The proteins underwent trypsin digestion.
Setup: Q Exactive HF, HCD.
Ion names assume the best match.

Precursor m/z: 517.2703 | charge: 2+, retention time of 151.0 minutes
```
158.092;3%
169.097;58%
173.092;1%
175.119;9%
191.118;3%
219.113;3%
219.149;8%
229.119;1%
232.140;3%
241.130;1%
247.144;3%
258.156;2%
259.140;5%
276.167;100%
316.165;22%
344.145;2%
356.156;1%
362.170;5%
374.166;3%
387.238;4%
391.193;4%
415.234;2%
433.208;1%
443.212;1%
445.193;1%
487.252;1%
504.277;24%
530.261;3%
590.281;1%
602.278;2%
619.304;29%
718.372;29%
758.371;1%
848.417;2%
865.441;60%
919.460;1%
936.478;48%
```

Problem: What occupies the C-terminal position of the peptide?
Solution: Arginine, R.

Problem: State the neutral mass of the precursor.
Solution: Result 1032.526 Da; calc: (m/z − 1.00728) × 2.

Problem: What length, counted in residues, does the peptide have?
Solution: It contains 9 residues.

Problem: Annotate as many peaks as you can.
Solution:
m/z 175.119: y(1) +R
m/z 276.167: y(2) +T
m/z 391.193: y(3) +D
m/z 504.277: y(4) +L
m/z 619.304: y(5) +D
m/z 718.372: y(6) +V
m/z 865.441: y(7) +F
m/z 936.478: y(8) +A
m/z 169.097: b(2) +PA
m/z 316.165: b(3) +F
m/z 415.234: b(4) +V
m/z 530.261: b(5) +D
m/z 758.371: b(7) +LD
m/z 158.092: y(1)-17
m/z 258.156: y(2)-18
m/z 259.140: y(2)-17
m/z 374.166: y(3)-17
m/z 487.252: y(4)-17
m/z 602.278: y(5)-17
m/z 848.417: y(7)-17
m/z 919.460: y(8)-17
m/z 387.238: a(4)
m/z 191.118: internal AF-28
m/z 219.113: internal AF
m/z 219.149: internal FV-28
m/z 229.119: internal DL
m/z 247.144: internal FV
m/z 344.145: internal DLD
m/z 362.170: internal FVD
m/z 433.208: internal AFVD
m/z 443.212: internal VDLD
m/z 445.193: internal DLDT

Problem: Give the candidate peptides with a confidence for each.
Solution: PAFVDLDTR
ID confidence: 0.99
Lower-ranked matches: none